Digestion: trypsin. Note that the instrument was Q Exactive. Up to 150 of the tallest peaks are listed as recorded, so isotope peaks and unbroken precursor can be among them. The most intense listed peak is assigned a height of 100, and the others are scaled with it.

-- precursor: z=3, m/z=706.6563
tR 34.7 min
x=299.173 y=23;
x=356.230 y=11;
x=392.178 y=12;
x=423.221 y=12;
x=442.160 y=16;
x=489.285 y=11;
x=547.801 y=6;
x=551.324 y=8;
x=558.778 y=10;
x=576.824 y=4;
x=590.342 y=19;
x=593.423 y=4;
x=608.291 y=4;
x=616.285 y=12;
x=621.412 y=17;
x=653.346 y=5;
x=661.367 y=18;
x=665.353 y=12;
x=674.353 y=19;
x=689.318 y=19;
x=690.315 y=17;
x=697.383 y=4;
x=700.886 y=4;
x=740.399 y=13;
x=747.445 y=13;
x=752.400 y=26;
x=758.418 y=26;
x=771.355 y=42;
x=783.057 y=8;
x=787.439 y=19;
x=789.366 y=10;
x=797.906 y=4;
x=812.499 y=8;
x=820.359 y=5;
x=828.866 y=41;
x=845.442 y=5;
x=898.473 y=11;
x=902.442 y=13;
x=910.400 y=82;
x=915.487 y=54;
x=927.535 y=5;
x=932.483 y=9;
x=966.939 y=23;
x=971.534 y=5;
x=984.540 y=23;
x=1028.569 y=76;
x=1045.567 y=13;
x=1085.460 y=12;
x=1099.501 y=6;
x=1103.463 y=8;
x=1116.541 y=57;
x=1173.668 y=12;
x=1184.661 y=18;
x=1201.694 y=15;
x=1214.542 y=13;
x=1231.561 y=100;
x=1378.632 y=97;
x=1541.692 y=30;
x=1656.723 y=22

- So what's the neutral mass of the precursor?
  That works out to 2116.947 Da: (m/z − 1.00728) × 3.

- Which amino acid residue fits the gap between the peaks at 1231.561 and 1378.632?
  The observed gap, 147.071, agrees with the residue mass of phenylalanine (F), 147.068.

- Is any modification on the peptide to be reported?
  No, nothing to report.

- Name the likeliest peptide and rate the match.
  * NAIYDYFDSNYSNKFEK (prob. 99%)

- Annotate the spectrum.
  1231.561 → y10
1378.632 → y11
910.400 → y14++
1116.541 → y9
771.355 → y12++
828.866 → y13++
1541.692 → y12
752.400 → y6
966.939 → y15++
299.173 → b3
1656.723 → y13
442.160 → internal YDY
1214.542 → y10-NH3
423.221 → y3
616.285 → y10++
665.353 → y5
558.778 → y9++
551.324 → y4
1099.501 → y9-NH3
820.359 → y13-NH3++

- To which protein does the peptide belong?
  Phenylalanine--tRNA ligase, chloroplastic/mitochondrial (At3g58140, Q94K73), residues 102 to 118; it is shared, with other genes numbering 1.

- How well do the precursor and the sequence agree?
  The error is +4.4 ppm, given a calculated m/z of 706.6532.

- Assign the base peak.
  m/z 1231.561, ion y10, the last 10 residues (DSNYSNKFEK), charge 1+.